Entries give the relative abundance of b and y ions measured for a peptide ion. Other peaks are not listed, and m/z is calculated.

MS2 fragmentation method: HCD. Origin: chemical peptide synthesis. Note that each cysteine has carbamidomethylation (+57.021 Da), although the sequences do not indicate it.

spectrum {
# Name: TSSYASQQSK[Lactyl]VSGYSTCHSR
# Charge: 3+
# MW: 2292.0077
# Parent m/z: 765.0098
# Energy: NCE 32
175.119 [10000] = y1
189.087 [5737] = b2
262.151 [2820] = y2
276.119 [4141] = b3
399.210 [2083] = y3
439.182 [1824] = b4
484.206 [832] = y8^2
510.219 [2585] = b5
559.241 [1710] = y4
570.762 [609] = b10^2
597.251 [663] = b6
660.288 [893] = y5
784.860 [480] = y13^2
940.401 [411] = b9
947.910 [4570] = b17^2
967.405 [3088] = y8
1009.455 [352] = y17^2
1140.517 [200] = b10
}

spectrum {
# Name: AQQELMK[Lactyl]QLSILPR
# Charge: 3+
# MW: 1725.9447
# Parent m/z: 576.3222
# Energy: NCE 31
175.119 [1182] = y1
193.132 [92] = y3^2
200.103 [2815] = b2
272.172 [3257] = y2
293.190 [213] = y5^2
328.162 [1246] = b3
385.256 [3079] = y3
451.226 [494] = b7^2
457.204 [998] = b4
498.340 [2627] = y4
513.819 [723] = y8^2
570.288 [1752] = b5
571.797 [132] = b9^2
585.372 [10000] = y5
615.313 [142] = b10^2
698.456 [5044] = y6
701.329 [1675] = b6
826.515 [2876] = y7
901.445 [971] = b7
1026.631 [341] = y8
1029.503 [248] = b8
1142.587 [45] = b9
1157.671 [173] = y9
1270.755 [34] = y10
}

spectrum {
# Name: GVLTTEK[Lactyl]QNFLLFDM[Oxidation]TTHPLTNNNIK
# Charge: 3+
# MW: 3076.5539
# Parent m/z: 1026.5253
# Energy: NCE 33
147.113 [1859] = y1
157.097 [2852] = b2
260.197 [1138] = y2
270.181 [2343] = b3
371.229 [2512] = b4
374.240 [1189] = y3
457.259 [385] = y8^2
488.283 [1034] = y4
525.788 [414] = y9^2
602.326 [1305] = y5
703.373 [2040] = y6
816.457 [685] = y7
831.401 [778] = y14^2
887.943 [789] = y15^2
913.510 [10000] = y8
944.485 [773] = y16^2
1043.537 [528] = b9
1050.569 [1354] = y9
1151.617 [1219] = y10
1190.605 [355] = b10
1252.664 [500] = y11
1399.700 [407] = y12
1514.727 [900] = y13
1661.795 [1116] = y14
1774.879 [445] = y15
}

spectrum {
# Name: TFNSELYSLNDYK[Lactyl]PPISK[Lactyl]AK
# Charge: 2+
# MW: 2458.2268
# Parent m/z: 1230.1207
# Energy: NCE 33
147.113 [671] = y1
218.150 [943] = y2
249.123 [665] = b2
505.298 [1143] = y4
715.435 [794] = y6
812.488 [10000] = y7
1012.604 [929] = y8
}